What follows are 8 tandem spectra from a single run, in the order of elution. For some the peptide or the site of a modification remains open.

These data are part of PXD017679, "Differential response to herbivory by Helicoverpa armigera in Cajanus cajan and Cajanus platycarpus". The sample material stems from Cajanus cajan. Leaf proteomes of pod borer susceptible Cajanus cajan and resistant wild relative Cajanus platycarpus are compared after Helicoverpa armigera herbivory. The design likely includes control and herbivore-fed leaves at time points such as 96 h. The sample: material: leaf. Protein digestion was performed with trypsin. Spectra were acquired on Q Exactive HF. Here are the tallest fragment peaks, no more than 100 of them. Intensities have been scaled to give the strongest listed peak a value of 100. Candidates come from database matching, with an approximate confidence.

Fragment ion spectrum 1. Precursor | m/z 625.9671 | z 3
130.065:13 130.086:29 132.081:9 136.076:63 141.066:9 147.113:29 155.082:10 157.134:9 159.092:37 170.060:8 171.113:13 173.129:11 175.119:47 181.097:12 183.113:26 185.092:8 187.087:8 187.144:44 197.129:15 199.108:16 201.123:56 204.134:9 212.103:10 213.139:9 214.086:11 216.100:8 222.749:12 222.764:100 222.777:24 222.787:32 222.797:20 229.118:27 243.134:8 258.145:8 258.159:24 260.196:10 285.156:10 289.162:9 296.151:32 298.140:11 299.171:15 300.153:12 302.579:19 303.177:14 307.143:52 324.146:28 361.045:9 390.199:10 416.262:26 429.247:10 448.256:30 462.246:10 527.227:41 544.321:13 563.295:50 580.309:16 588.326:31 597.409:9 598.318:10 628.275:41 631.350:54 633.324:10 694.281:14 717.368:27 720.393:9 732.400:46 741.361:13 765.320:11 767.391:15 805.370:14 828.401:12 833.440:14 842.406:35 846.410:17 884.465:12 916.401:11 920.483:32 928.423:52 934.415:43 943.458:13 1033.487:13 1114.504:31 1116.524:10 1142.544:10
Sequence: KFLEDGDEVTLTGYC[Carbamidomethyl]K picked at isotope +1 (prob. 0.99)
Protein match: Fumarylacetoacetase (KK1_017234, A0A151T6L1) | Measured neutral mass: 1874.879 Da (M+1 peak) | Residues whose order the peaks leave open: K1-D5, G6-D7, G13-Y14
Explained peaks: 130.086: y1-NH3, 136.076: immonium Y, 147.113: y1, 258.159: b2-H2O, 307.143: y2, 390.199: internal FLE, 527.227: y4, 628.275: y5, 633.324: b5, 741.361: y6, 805.370: b7, 842.406: y7, 916.401: b8-H2O, 934.415: b8, 1033.487: b9, 1116.524: b10-H2O

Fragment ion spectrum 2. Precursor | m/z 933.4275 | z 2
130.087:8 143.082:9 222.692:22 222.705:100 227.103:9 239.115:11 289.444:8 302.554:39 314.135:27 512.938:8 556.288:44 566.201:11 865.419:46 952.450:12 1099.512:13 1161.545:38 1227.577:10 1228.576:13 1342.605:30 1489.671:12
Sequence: HTHFDQFSPPDFYAR picked at isotope +1 (prob. 0.99)
Protein match: Phosphoinositide phospholipase C (KK1_020083, A0A151U975) | Measured neutral mass: 1864.840 Da (M+1 peak) | Residues whose order the peaks leave open: H1-T2, P9-D11, F12-R15
Explained peaks: 239.115: b2, 556.288: y4, 865.419: y7, 952.450: y8, 1099.512: y9, 1227.577: y10, 1228.576: y10 iso1, 1342.605: y11, 1489.671: y12

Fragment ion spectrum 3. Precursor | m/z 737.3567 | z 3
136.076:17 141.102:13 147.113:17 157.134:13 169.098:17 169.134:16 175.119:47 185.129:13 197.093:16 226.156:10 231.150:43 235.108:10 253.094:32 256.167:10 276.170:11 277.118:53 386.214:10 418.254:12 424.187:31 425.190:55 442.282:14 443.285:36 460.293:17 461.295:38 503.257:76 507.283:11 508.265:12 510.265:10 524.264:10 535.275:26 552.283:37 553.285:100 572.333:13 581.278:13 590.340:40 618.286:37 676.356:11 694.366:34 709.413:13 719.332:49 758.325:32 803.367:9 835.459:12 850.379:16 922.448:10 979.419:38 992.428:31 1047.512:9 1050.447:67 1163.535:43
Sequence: DHDKPVQQVIAEMTN[Deamidated]GGVDR (prob. 0.45); or DHDKPVQQVLAEMTN[Deamidated]GGVDR (prob. 0.45)
These differ only by I and L, which have the same mass.
Measured neutral mass: 2209.048 Da
Explained peaks (first sequence): 175.119: y1, 253.094: b2, 503.257: y5, 524.264: b9++, 618.286: y6, 719.332: y7, 803.367: b7-NH3, 850.379: y8, 979.419: y9, 1047.512: b9, 1050.447: y10, 1163.535: y11

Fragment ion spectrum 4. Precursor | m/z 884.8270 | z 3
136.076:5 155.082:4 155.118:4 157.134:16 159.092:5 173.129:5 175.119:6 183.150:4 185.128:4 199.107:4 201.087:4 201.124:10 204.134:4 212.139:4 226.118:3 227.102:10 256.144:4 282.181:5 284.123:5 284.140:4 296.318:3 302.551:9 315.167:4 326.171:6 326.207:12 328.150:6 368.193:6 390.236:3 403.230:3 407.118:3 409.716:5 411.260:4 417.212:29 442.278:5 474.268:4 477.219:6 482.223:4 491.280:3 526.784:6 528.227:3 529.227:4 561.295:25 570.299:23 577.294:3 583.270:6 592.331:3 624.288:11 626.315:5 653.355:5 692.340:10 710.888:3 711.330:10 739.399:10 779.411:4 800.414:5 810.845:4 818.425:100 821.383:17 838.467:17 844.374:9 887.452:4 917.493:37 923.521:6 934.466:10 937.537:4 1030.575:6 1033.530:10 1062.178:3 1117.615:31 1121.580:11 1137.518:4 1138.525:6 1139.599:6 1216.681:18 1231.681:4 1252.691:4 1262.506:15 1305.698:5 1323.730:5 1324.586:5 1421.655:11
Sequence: AIPEDGKVIVVDSIVSIVPETTATAK (prob. 0.99)
Protein match: caffeate O-methyltransferase (KK1_011293, A0A151TY80) | Measured neutral mass: 2651.459 Da | Residues whose order the peaks leave open: A1-I2, E4-G6, K7-I9, V10-S13, P19-E20, A23-K26
Explained peaks: 157.134: a2, 185.128: b2, 201.124: y2-NH3, 282.181: b3, 326.171: internal VPE, 328.150: internal PET, 390.236: y4, 409.716: y8++, 491.280: y5, 583.270: b6, 592.331: y6, 626.315: internal PEDGKV, 653.355: b13-H2O++, 800.414: y8-H2O, 818.425: y8, 917.493: y9, 923.521: b9, 1030.575: y10, 1117.615: y11, 1216.681: y12, 1305.698: b13-H2O, 1323.730: b13

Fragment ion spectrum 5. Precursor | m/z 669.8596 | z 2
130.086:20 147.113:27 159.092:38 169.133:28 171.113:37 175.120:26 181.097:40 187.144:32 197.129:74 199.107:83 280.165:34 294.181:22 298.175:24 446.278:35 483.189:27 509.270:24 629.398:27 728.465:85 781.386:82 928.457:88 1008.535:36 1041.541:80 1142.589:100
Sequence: VPTIFGYDWIK (prob. 0.99)
Protein match: Inactive purple acid phosphatase 29 (KK1_038952, A0A151RB47) | Measured neutral mass: 1337.705 Da | Residues whose order the peaks leave open: V1-P2, G6-D8, W9-I10
Explained peaks: 130.086: y1-NH3, 147.113: y1, 159.092: immonium W, 169.133: a2, 171.113: internal PT-CO, 181.097: internal PT-H2O, 197.129: b2, 199.107: internal PT, 280.165: b3-H2O, 298.175: b3, 446.278: y3, 483.189: internal FGYD, 781.386: y6, 928.457: y7, 1041.541: y8, 1142.589: y9

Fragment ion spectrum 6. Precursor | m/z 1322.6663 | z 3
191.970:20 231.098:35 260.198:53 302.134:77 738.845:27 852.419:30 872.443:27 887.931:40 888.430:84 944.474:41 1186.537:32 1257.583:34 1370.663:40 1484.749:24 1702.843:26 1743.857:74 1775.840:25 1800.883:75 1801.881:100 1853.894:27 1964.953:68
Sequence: TEAIKDDRPEYASVQAILYGPYLLAGHTTGGDWDLK picked at isotope +2 (prob. 0.90)
Protein match: Uncharacterized protein (KK1_010387, A0A151TVQ5) | Measured neutral mass: 3964.977 Da (M+2 peak) | Residues whose order the peaks leave open: T1-E2, I4-S13, V14-Q15, L18-Y19, P21-L23, G26-D34, L35-K36
Explained peaks: 231.098: b2, 260.198: y2, 302.134: b3, 738.845: b13++, 852.419: b15++, 872.443: y16++, 887.931: b16++, 888.430: b16++ iso1, 944.474: b17++, 1186.537: y11, 1257.583: y12, 1370.663: y13, 1702.843: y31-NH3++, 1743.857: y16, 1800.883: y17, 1801.881: y17 iso1

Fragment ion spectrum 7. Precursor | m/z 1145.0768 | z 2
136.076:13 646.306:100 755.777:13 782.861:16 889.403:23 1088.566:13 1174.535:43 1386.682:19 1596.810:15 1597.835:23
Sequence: SVGYGDLPILVGEVGWPTEGDK picked at isotope +1 (prob. 0.60)
Measured neutral mass: 2288.139 Da (M+1 peak)
Explained peaks: 136.076: immonium Y, 646.306: y6, 889.403: y8, 1174.535: y11, 1386.682: y13, 1596.810: y15

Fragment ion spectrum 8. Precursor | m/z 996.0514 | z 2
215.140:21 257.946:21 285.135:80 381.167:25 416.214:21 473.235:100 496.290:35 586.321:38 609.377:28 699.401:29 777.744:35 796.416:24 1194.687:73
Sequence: HFNVQGIPWLVIIGPDGK picked at isotope +1 (prob. 0.90)
Protein match: protein-disulfide reductase (KK1_019387, A0A151TCK6) | Measured neutral mass: 1990.088 Da (M+1 peak) | Residues whose order the peaks leave open: H1-F2, N3-I7, P8-V11, P15-K18
Explained peaks: 285.135: b2, 381.167: b3-H2O, 416.214: y4, 473.235: y5, 496.290: internal PWLV, 586.321: y6, 609.377: internal PWLVI, 699.401: y7, 796.416: b7, 1194.687: y11